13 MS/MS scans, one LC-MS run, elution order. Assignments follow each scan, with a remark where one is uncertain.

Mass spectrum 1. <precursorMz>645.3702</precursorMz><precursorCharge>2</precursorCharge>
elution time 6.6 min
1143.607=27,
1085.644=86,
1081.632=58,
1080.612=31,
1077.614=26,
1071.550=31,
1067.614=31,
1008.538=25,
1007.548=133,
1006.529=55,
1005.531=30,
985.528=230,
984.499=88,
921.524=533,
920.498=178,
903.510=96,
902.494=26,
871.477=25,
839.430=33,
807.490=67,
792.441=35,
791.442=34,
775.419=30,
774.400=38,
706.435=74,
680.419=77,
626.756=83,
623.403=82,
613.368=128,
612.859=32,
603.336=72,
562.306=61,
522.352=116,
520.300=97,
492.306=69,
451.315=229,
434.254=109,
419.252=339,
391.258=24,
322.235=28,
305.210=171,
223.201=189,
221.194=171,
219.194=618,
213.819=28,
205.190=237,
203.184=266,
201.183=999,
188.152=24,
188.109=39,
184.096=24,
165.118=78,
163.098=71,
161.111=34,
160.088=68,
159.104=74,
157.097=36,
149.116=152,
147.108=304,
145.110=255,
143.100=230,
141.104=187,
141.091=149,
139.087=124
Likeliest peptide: [iTRAQ8plex]-GGYADAK[iTRAQ8plex]
Confidence: less likely, 25%
Fragment assignments: 419.252 = b2, 451.315 = y1, 305.210 = intact tag, 522.352 = y2, 871.477 = y5, 391.258 = a2

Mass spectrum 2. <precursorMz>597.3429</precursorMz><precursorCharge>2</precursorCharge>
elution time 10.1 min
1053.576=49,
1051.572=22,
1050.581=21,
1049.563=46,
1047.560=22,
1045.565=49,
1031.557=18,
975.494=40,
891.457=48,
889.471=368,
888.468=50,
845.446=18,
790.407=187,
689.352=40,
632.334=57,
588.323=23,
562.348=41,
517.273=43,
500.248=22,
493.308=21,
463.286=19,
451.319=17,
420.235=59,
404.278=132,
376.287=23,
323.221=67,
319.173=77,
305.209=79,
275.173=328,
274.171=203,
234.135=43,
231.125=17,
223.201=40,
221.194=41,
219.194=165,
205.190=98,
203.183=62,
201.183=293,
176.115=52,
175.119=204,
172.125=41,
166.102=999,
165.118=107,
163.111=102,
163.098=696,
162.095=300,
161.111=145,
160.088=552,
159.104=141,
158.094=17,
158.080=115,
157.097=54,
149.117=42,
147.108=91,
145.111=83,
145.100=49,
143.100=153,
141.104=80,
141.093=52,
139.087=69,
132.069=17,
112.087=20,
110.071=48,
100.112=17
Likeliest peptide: [iTRAQ8plex]-VTTAPSTGR
Confidence: more likely than not, 70%
Fragment assignments: 175.119 = y1, 790.407 = y8, 404.278 = b1, 517.273 = y5, 689.352 = y7, 376.287 = a1, 500.248 = y5-17, 112.087 = imm(R-17), 158.094 = y1-17

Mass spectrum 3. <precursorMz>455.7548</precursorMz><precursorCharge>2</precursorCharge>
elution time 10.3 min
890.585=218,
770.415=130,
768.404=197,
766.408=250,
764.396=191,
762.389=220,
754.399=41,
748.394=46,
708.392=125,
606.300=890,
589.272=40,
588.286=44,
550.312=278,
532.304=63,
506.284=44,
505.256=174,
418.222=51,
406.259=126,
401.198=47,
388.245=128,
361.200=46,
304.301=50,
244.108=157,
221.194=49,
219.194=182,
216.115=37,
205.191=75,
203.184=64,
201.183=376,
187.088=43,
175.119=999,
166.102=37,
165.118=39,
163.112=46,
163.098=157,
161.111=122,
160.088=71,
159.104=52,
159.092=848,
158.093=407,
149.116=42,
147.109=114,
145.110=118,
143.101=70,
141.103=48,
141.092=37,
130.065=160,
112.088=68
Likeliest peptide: unassigned

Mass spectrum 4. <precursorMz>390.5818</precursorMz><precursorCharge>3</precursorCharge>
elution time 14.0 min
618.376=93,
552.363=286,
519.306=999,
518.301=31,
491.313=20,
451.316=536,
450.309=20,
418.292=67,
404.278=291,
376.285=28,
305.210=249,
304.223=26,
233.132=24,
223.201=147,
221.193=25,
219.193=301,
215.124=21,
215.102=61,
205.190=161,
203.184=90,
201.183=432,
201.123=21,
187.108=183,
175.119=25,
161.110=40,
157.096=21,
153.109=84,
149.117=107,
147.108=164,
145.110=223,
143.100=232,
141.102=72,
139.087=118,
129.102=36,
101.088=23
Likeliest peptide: unassigned

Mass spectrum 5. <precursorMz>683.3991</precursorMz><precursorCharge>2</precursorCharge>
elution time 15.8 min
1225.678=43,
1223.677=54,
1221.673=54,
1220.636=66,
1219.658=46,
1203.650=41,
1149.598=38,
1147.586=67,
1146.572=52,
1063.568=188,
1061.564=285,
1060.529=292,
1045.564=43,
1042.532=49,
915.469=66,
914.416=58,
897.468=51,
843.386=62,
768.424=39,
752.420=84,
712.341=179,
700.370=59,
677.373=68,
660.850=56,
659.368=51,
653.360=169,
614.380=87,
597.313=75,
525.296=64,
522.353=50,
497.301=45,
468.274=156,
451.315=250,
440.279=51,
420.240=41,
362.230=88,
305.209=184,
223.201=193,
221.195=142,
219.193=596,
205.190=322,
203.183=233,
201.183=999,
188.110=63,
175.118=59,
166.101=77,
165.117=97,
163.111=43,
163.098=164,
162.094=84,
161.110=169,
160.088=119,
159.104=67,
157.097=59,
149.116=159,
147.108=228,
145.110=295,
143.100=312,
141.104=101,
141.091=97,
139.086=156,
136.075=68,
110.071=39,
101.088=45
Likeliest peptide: [iTRAQ8plex]-DAPANAAK[iTRAQ8plex]
Confidence: about even, 40%
Runners-up: [iTRAQ8plex]-DVHSTAK[iTRAQ8plex] (less likely, 15%)
More than one peptide fits the precursor and some of the fragments.
Fragment assignments for the leading candidate: 451.315 = y1, 305.209 = intact tag, 915.469 = b7, 659.368 = b4, 897.468 = b7-18, 522.353 = y2, 420.240 = b1

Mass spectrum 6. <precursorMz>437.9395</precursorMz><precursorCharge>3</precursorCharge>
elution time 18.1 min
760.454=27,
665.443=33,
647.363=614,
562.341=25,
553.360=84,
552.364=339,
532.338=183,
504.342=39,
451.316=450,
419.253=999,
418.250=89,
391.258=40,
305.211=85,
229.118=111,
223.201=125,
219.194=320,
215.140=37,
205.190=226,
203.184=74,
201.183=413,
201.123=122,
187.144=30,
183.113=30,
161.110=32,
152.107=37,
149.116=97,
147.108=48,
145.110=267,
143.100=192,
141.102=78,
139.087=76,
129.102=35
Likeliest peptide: [iTRAQ8plex]-PSSALTK[iTRAQ8plex]
Confidence: about even, 45%
Fragment assignments: 647.363 = b4, 451.316 = y1, 552.364 = y2, 305.211 = intact tag, 665.443 = y3, 760.454 = b5

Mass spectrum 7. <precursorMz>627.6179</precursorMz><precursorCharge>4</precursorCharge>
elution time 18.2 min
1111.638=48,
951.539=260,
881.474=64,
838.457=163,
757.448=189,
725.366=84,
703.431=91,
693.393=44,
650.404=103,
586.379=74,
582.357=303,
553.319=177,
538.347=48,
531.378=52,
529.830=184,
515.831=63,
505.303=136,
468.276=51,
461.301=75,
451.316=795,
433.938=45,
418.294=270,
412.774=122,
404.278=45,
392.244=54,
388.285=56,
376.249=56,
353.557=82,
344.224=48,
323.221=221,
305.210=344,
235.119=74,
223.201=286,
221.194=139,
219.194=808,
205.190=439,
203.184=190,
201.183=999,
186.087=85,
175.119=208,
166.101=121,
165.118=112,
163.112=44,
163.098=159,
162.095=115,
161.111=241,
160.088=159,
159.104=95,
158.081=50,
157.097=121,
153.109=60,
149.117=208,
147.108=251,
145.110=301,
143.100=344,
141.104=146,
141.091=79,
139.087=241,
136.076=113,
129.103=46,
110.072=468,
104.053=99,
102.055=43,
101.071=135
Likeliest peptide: no confident match

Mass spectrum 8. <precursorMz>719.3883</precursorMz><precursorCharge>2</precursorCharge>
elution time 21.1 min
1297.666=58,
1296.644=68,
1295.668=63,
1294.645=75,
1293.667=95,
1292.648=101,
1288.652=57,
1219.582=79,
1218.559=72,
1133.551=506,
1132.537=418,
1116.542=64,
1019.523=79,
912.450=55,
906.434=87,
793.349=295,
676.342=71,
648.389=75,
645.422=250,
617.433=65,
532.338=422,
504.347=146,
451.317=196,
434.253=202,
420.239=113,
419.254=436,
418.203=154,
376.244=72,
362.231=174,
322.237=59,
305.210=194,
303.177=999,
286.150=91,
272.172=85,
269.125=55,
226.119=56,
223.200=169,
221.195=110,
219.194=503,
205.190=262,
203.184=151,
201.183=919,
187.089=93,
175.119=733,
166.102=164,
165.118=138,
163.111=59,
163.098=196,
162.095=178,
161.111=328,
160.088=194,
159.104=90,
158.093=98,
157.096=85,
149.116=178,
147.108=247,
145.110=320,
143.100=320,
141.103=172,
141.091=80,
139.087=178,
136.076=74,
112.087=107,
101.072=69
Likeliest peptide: none found

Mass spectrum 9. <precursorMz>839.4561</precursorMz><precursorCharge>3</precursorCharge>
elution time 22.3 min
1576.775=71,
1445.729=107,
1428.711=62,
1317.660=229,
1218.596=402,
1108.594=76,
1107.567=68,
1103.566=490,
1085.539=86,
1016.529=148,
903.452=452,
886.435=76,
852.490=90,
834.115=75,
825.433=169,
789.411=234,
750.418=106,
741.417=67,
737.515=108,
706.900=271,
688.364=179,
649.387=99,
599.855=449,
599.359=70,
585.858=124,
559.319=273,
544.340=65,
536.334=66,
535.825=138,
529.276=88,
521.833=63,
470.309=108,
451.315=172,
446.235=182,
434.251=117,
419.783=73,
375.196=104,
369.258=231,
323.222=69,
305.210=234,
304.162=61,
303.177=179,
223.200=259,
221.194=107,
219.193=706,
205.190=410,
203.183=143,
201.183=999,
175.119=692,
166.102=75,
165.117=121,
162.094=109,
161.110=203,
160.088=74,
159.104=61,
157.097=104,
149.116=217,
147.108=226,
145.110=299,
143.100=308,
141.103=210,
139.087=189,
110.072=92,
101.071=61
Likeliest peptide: no confident match
Several fragments fit a peptide of similar m/z: [iTRAQ8plex]-K[iTRAQ8plex]TTMQVDSLNTELAAER, charge 3, m/z 839.13; its peaks: 175.119 = y1, 304.162 = y2, 375.196 = y3, 446.235 = y4, 559.319 = y5, 688.364 = y6, 789.411 = y7, 903.452 = y8, 1103.566 = y10, 1218.596 = y11, 1317.660 = y12, 1445.729 = y13

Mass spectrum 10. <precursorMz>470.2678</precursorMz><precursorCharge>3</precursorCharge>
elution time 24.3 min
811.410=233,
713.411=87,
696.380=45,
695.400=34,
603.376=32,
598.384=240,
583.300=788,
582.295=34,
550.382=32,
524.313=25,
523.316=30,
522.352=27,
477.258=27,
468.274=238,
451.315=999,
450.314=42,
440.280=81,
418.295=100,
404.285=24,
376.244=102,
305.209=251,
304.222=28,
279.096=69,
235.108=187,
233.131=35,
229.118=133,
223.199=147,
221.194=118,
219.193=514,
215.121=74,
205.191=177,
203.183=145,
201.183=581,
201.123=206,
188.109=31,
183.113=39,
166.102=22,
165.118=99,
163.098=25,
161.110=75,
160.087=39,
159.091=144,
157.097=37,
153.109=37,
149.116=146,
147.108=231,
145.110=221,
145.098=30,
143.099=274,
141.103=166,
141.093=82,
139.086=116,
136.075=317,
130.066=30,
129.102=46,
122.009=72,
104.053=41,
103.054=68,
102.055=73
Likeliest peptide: unidentified

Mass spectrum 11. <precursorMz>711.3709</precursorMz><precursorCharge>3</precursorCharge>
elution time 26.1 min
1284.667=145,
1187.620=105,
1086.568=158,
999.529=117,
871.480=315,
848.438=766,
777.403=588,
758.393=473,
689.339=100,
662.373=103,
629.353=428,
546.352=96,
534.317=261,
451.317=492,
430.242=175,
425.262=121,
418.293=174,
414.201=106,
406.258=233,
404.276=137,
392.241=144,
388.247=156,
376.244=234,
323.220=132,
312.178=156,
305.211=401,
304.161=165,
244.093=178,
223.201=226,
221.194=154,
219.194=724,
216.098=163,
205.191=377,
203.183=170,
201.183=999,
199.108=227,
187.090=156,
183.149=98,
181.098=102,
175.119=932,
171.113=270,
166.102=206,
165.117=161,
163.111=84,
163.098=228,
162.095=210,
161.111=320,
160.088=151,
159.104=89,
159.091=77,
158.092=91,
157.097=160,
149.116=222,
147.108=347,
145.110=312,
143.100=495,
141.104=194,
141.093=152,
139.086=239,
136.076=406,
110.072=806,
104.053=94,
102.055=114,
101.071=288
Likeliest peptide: none found

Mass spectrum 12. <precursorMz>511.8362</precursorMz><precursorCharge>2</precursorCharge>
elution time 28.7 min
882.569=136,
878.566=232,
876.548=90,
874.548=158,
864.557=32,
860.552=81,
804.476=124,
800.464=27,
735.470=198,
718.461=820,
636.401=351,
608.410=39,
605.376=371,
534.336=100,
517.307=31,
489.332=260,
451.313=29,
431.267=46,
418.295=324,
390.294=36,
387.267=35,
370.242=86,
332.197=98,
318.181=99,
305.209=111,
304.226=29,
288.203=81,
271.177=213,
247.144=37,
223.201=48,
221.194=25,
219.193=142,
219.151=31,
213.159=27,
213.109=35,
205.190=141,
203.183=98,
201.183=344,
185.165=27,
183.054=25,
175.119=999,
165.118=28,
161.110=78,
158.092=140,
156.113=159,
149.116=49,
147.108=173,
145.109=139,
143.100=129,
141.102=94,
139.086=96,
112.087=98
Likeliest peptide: unassigned

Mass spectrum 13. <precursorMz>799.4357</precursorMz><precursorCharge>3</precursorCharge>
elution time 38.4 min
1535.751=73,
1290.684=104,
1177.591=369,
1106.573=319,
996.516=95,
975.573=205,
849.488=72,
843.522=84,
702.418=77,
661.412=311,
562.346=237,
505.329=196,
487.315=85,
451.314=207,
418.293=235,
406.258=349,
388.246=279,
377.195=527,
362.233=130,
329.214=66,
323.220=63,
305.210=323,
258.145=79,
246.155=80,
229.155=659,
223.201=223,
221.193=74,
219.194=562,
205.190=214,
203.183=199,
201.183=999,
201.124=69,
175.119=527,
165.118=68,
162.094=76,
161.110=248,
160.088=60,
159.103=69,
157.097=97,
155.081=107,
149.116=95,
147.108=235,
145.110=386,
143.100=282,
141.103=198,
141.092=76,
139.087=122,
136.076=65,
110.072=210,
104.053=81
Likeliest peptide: none found

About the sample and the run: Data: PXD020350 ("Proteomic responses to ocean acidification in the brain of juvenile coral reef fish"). Organism of origin: Acanthochromis polyacanthus. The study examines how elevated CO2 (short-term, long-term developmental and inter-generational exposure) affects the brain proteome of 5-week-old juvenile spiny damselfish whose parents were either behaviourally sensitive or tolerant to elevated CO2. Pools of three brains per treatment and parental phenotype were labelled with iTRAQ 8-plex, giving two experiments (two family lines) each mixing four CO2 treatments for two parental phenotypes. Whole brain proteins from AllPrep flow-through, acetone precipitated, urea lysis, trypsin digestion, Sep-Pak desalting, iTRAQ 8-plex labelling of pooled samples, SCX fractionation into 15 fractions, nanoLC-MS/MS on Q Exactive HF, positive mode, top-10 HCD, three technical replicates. Digestion of the proteins employed trypsin. Instrument: Q Exactive HF.